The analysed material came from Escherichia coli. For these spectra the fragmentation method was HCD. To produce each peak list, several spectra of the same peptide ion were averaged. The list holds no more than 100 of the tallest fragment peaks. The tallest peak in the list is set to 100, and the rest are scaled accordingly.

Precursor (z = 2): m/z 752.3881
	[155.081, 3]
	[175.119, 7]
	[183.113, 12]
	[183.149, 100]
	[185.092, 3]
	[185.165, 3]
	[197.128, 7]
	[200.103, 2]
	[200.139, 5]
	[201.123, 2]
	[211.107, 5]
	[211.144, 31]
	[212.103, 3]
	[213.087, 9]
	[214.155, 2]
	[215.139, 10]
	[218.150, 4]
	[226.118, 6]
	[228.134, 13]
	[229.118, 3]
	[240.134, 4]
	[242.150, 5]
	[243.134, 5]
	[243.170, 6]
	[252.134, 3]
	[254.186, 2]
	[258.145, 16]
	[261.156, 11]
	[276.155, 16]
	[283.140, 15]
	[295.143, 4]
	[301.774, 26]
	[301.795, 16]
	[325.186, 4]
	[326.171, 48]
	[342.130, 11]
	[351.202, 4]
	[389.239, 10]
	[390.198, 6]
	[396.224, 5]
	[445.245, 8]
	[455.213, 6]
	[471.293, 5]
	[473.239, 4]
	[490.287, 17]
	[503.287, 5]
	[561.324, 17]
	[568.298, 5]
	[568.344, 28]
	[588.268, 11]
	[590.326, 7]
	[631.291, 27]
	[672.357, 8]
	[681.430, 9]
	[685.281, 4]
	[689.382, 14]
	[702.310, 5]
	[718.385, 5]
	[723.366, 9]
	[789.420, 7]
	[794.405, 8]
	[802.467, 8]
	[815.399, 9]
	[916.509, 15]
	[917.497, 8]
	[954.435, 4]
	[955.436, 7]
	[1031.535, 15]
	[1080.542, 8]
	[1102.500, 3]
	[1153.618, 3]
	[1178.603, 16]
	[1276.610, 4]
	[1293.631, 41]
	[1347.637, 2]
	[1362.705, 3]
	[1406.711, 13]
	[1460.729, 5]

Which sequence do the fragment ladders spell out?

The precursor at m/z 752.3881, charge 2+, has a neutral mass of 1502.762 Da.

The y ladder begins at 19.018 (water plus a proton) and is read from the C-terminus:
y2 276.155: +257.137 = a gap (could be E + K, or R + T, in either order)
y3 389.239: +113.084 = L/I
y4 490.287: +101.048 = T
y5 561.324: +71.037 = A
y6 689.382: +128.058 = Q
y7 802.467: +113.085 = L/I
y8 916.509: +114.042 = N
y9 1031.535: +115.026 = D
y10 1178.603: +147.068 = F
y11 1293.631: +115.028 = D
y12 1406.711: +113.080 = L/I
Last y -> MH+ (whole peptide): 97.06 = P

b ladder from the N-terminus, baseline proton = 1.007:
b2 211.144: +210.137 = a gap (could be L/I + P, in either order)
b3 326.171: +115.027 = D
b4 473.239: +147.068 = F
b5 588.268: +115.029 = D
b6 702.310: +114.042 = N
b7 815.399: +113.089 = L/I

Reading, N- to C-terminus: PLDFDNLQATL{257.137} (unresolved stretches are given as masses). L = Leu or Ile.

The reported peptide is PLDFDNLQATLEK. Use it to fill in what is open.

257.137: EK, 257.138 by calculation
Calculated mass 1502.762 Da; observed 1502.762 Da.

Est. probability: 0.99
Fragment assignments:
276.155,y2
389.239,y3
490.287,y4
561.324,y5
689.382,y6
802.467,y7
916.509,y8
1031.535,y9
1178.603,y10
1293.631,y11
1406.711,y12
211.144,b2
326.171,b3
473.239,b4
588.268,b5
702.310,b6
815.399,b7
258.145,y2-18
672.357,y6-17
1276.610,y11-17
685.281,b6-17
183.149,a2
445.245,a4
197.128,int TL-18
200.103,int QA
200.139,int NL-28
201.123,int LD-28
214.155,int LQ-28
215.139,int TL
228.134,int NL
229.118,int LD
242.150,int LQ
243.134,int LE